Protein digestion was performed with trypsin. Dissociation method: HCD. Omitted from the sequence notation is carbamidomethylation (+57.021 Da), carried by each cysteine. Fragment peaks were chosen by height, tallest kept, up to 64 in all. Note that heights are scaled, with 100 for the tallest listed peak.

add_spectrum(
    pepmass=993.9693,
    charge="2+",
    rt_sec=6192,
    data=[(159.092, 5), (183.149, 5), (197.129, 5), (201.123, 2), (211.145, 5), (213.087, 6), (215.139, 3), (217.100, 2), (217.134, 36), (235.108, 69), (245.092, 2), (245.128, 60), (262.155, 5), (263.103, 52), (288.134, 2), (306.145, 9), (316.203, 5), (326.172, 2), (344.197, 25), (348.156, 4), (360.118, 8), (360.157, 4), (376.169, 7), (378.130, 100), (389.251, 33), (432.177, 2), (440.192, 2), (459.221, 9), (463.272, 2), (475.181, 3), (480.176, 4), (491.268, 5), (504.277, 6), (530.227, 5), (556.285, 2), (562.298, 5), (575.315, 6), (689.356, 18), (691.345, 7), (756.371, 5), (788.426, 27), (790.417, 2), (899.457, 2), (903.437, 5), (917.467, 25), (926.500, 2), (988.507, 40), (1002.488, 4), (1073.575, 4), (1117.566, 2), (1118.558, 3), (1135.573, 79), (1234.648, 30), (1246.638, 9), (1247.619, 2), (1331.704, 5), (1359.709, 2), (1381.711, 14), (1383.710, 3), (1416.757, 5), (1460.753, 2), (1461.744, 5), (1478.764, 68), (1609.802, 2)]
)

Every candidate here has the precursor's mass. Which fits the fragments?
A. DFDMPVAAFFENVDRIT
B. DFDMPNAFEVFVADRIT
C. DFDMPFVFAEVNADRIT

It is C, DFDMPFVFAEVNADRIT. b and y ions matched: 7 for A, 8 for B and 14 for C.

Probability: 0.99
Fragment matches:
  215.14 y2-H2O+
  217.13 internal PF-CO
  235.11 a2+
  245.09 b2-H2O+
  245.13 internal PF
  263.10 b2+
  344.20 internal PFV
  348.16 internal FAE
  360.12 b3-H2O+
  376.17 internal MPF
  378.13 b3+
  389.25 y3+
  491.27 internal PFVF
  504.28 y4+
  575.32 y5+
  689.36 y6+
  691.35 internal PFVFAE
  788.43 y7+
  899.46 y8-H2O+
  917.47 y8+
  988.51 y9+
  1117.57 y10-H2O+
  1118.56 y10-NH3+
  1135.57 y10+
  1234.65 y11+
  1381.71 y12+
  1460.75 y13-H2O+
  1461.74 y13-NH3+
  1478.76 y13+
  1609.80 y14+